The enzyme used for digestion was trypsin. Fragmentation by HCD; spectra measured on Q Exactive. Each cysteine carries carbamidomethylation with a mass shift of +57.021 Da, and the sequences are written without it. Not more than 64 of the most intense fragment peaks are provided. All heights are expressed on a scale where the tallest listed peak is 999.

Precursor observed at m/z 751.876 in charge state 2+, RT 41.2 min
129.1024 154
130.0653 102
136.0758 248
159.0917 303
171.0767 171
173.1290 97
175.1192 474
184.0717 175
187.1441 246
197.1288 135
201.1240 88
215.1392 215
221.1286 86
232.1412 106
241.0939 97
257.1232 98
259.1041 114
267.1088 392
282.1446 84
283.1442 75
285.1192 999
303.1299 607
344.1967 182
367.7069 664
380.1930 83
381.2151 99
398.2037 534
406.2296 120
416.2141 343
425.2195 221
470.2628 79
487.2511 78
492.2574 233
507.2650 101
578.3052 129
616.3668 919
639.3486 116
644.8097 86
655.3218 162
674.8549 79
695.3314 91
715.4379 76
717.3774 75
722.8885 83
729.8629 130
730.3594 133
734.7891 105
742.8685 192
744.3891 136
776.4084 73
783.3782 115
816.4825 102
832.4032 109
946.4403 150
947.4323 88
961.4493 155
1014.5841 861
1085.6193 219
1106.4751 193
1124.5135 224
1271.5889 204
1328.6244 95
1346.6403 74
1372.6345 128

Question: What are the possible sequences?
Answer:
#1 ITFYEDRAFQGR, probability 99%

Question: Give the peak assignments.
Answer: 136.08: imm Y, 175.12: y1, 187.14: a2, 197.13: b2-H2O, 215.14: b2, 232.14: y2, 344.20: b3-H2O, 367.71: y6²⁺, 416.21: y7-H2O²⁺, 425.22: y7²⁺, 507.27: y4, 578.31: y5, 644.81: y10²⁺, 695.33: y11²⁺, 717.38: y6-NH3, 742.87: parent-H2O²⁺, 832.40: y7-NH3, 961.45: y8-NH3, 1124.51: y9-NH3, 1328.62: b11, 1372.63: y11-NH3